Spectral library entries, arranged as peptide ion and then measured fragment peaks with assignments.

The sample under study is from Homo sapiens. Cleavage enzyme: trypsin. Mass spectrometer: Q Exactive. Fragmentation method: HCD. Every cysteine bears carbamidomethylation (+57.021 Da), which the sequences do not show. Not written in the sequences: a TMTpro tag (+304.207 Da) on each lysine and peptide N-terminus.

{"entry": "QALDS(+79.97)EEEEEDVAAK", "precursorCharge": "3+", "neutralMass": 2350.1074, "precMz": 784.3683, "mz": [110.071,115.138,117.659,123.141,148.525,155.473,161.382,164.541,172.518,174.412,182.966,192.901,216.422,219.053,238.736,241.079,259.090,308.211,352.111,356.106,423.918,433.269,451.316,465.742,504.305,520.380,522.352,530.263,593.390,594.638,594.784,617.389,628.529,642.919,672.475,732.415,751.963,871.949,917.356,930.478,969.650,1059.518,1610.993,2153.688,2306.101], "h": [16,13,11,12,14,10,13,12,13,17,12,15,100,14,11,41,18,13,15,16,13,35,62,26,40,13,51,25,60,12,15,43,14,12,16,18,13,13,12,29,13,21,13,16,14], "assignment": ["","","","","","","","","","","","","","","","","","","","","","b1+","y1+","","b2+","","y2+","","y3+","","","b3+","","","","b4+","","","","b6-H3PO4+","","b7-H3PO4+","","",""]}
Confidence: almost certain